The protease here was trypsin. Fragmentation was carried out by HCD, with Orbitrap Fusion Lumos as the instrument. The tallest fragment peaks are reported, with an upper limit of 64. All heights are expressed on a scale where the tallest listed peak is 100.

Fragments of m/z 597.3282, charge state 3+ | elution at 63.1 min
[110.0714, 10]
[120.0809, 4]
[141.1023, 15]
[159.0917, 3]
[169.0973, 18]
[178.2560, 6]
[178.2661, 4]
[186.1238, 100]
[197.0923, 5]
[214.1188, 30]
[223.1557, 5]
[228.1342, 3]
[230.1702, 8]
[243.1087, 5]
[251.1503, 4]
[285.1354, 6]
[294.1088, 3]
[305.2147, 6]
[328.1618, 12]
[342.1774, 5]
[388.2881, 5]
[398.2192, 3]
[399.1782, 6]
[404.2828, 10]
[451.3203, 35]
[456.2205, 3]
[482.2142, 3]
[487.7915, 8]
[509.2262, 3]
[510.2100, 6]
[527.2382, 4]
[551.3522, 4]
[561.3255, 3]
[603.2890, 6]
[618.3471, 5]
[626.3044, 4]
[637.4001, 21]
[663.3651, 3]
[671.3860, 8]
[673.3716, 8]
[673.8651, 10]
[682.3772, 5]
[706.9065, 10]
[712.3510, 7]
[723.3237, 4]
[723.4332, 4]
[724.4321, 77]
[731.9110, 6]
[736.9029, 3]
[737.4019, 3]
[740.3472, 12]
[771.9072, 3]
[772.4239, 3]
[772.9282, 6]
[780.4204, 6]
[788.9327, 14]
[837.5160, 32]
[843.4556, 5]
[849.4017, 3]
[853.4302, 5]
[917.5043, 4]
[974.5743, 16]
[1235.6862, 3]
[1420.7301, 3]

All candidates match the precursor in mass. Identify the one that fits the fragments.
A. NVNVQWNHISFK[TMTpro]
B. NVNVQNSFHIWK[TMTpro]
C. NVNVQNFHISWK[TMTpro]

C

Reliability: firm, 99%
Interpreted peaks:
110.07,Imm-H
120.08,Imm-F
159.09,Imm-W
186.12,a2
197.09,b2-NH3
214.12,b2
223.16,internal HI-CO
228.13,internal VQ
243.11,internal QN
251.15,internal HI
285.14,internal FH
305.21,whole tag
328.16,b3
342.18,internal NVQ
398.22,internal FHI
399.18,internal NFH
451.32,y1
456.22,internal NVQN
487.79,y5 2+
527.24,internal QNFH
561.33,y6 2+
618.35,y7 2+
637.40,y2
673.37,y8-H2O 2+
673.87,y8-NH3 2+
682.38,y8 2+
724.43,y3
731.91,y9 2+
780.42,y10-NH3 2+
788.93,y10 2+
837.52,y4
974.57,y5
1235.69,y7